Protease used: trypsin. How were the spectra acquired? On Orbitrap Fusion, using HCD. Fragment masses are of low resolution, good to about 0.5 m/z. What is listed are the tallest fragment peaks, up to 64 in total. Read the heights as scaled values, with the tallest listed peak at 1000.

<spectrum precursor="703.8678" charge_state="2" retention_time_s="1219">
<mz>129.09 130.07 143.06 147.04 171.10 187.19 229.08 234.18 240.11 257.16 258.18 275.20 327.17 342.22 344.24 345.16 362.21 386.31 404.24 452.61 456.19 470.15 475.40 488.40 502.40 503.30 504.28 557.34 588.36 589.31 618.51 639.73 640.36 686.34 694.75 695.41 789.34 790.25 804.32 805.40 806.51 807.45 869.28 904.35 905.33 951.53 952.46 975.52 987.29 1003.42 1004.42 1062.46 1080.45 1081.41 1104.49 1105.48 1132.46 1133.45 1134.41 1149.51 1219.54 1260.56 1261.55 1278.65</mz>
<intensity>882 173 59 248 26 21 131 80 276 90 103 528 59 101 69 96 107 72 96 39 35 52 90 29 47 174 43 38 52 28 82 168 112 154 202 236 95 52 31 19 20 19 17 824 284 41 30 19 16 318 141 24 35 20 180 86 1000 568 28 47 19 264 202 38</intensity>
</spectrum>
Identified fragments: 1132.46 is b10, 129.09 is y1-18, 904.35 is b8, 1133.45 is b10 iso1, 275.20 is y2, 1003.42 is b9, 905.33 is b8 iso1, 1260.56 is b11, 147.04 is y1, 694.75 is parent-18^2+, 1261.55 is b11 iso1, 1104.49 is a10, 503.30 is y4, 1004.42 is b9 iso1, 258.18 is y2-17, 404.24 is y3, 789.34 is b7, 257.16 is y2-18, 327.17 is b3, 143.06 is a2, 790.25 is b7 iso1, 504.28 is y4 iso1, 951.53 is y8, 452.61 is b8^2+, 456.19 is b4, 1080.45 is y9, 804.32 is y7, 952.46 is y8 iso1, 171.10 is b2, 1062.46 is y9-18, 1081.41 is y9 iso1, 805.40 is y7 iso1, 1219.54 is y10-17
Interpretation: GIREFGEDVEKK (confident)
Formula: C61H99N17O21
Calculated mass: 1405.7201 Da